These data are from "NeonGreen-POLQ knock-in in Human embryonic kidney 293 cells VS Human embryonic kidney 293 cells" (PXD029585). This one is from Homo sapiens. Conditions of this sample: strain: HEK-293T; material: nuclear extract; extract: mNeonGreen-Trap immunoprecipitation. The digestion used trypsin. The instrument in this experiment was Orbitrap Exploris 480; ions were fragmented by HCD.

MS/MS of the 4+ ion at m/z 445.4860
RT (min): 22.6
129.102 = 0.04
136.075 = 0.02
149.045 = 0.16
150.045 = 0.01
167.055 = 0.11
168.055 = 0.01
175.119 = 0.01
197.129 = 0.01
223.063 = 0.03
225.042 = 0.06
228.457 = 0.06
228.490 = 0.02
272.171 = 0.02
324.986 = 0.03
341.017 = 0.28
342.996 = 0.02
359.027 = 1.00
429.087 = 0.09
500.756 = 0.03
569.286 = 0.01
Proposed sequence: QLAVMVHPDKNHHPR [strong]
Chemical formula: C77H123N27O20S
Monoisotopic mass: 1777.9158 Da
Mass error: -0.5 ppm
Matched intensity: 3%
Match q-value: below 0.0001
From protein: DnaJ homolog subfamily C member 14 (DNAJC14, Q6Y2X3)
Species: Homo sapiens
Neutral mass: 1777.915 Da
Stretches of unproven order: Q1-V6, P8-H13
Peak identities:
175.119 y1
272.171 y2
500.756 y8^2
569.286 y9^2